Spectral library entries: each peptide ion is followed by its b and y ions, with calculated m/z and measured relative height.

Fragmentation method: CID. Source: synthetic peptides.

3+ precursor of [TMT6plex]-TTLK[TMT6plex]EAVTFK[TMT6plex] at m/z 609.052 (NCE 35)
188.642;10 (y1^2+), 312.700;20 (y3^2+), 331.218;80 (b1),
376.276;170 (y1), 432.266;40 (b2), 451.807;140 (b4^2+),
516.329;819 (b5^2+), 523.344;260 (y2), 545.350;60 (b3),
551.847;999 (b6^2+), 601.381;470 (b7^2+), 624.392;569 (y3),
640.903;110 (y7^2+), 651.905;240 (b8^2+), 697.445;130 (y8^2+),
723.460;320 (y4), 725.440;90 (b9^2+), 747.968;160 (y9^2+),
794.497;260 (y5), 923.540;100 (y6), 1031.650;20 (b5),
1102.687;20 (b6), 1201.756;20 (b7), 1302.803;10 (b8)

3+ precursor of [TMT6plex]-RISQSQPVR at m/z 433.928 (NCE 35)
175.119;340 (y1), 186.124;20 (y3^2+), 193.639;40 (b1^2+),
250.153;10 (y4^2+), 274.187;20 (y2), 293.669;50 (y5^2+),
357.698;90 (y6^2+), 371.240;450 (y3), 386.271;50 (b1),
401.214;130 (y7^2+), 457.756;20 (y8^2+), 465.272;999 (b6^2+),
499.355;120 (b2), 513.798;529 (b7^2+), 563.333;979 (b8^2+),
586.387;220 (b3), 714.446;30 (b4), 801.478;30 (b5),
914.505;10 (y8), 929.537;40 (b6)

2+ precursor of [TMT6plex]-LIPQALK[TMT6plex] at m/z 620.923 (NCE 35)
343.254;400 (b1), 344.731;40 (y4^2+), 376.276;90 (y1),
393.258;20 (y5^2+), 449.800;30 (y6^2+), 456.338;749 (b2),
489.360;50 (y2), 560.397;50 (y3), 681.450;20 (b4),
688.456;20 (y4), 752.487;30 (b5), 785.508;999 (y5),
865.571;40 (b6), 898.592;130 (y6)

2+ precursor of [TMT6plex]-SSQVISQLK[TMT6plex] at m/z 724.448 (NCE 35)
317.202;90 (b1), 376.276;819 (y1), 404.234;100 (b2),
409.271;20 (y5^2+), 458.805;20 (y6^2+), 489.360;340 (y2),
522.834;20 (y7^2+), 532.293;420 (b3), 566.350;110 (y8^2+),
617.418;270 (y3), 631.361;769 (b4), 704.450;999 (y4),
744.445;490 (b5), 817.534;619 (y5), 831.477;200 (b6),
916.603;270 (y6), 959.536;280 (b7), 1044.661;180 (y7),
1072.620;370 (b8), 1131.693;180 (y8)

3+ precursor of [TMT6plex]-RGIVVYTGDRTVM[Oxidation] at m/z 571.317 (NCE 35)
166.053;71 (y1), 265.122;143 (y2), 328.226;214 (b4^2+),
377.760;428 (b5^2+), 398.187;71 (y7^2+), 443.293;71 (b2),
459.292;642 (b6^2+), 479.719;71 (y8^2+), 509.816;357 (b7^2+),
522.270;714 (y4), 529.253;214 (y9^2+), 538.327;571 (b8^2+),
556.377;999 (b3), 595.840;714 (b9^2+), 637.297;71 (y5),
655.445;357 (b4), 694.319;571 (y6), 724.415;143 (b11^2+),
754.514;285 (b5), 773.949;285 (b12^2+), 795.367;500 (y7),
917.577;71 (b6), 958.430;214 (y8)

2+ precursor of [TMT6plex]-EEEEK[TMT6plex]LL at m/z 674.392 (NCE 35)
359.213;140 (b1), 430.768;10 (y5^2+), 488.255;170 (b2),
552.303;390 (b5^2+), 602.444;210 (y3), 608.845;999 (b6^2+),
617.298;539 (b3), 731.486;140 (y4), 746.341;190 (b4),
860.529;150 (y5), 989.572;140 (y6)

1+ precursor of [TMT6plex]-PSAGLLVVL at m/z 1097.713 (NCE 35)
414.255;20 (b2), 485.292;50 (b3), 542.314;90 (b4),
655.398;290 (b5), 768.482;589 (b6), 867.550;999 (b7),
966.619;899 (b8)